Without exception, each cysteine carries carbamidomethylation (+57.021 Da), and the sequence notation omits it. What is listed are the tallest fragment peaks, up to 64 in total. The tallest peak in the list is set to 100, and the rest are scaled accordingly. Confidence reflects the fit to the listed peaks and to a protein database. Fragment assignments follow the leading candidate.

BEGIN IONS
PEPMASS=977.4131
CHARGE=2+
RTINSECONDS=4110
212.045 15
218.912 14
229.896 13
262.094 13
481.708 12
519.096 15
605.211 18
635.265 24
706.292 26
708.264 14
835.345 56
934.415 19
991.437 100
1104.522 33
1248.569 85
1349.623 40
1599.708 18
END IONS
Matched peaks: 605.21 is b6; 635.27 is y5; 835.35 is y7; 934.42 is y8; 991.44 is y9; 1104.52 is y10; 1248.57 is y12; 1349.62 is y13
Rank 1: DSGEDTTGSLGVEASEEDR [probable]
Calculated monoisotopic mass: 1952.8083 Da | Explained intensity: 73% | Protein: 20S-pre-rRNA D-site endonuclease NOB1 (NOB1, Q08444) | Location: 236-254 | Taxon: Saccharomyces cerevisiae | Measured neutral mass: 1952.812 Da | Order not shown by the fragments: D1-T6, G8-S9, E13-A14, S15-R19

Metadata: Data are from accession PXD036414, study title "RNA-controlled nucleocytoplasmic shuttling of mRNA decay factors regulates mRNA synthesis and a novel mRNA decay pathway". Material from Saccharomyces cerevisiae was analysed. Recorded for this sample: treatment: anti-FLAG pull-down (bait Xrn1-FLAG); extract: SDS-PAGE in-gel tryptic digest. Digest: trypsin. The peptide ions were fragmented by HCD; the mass spectrometer was Q Exactive.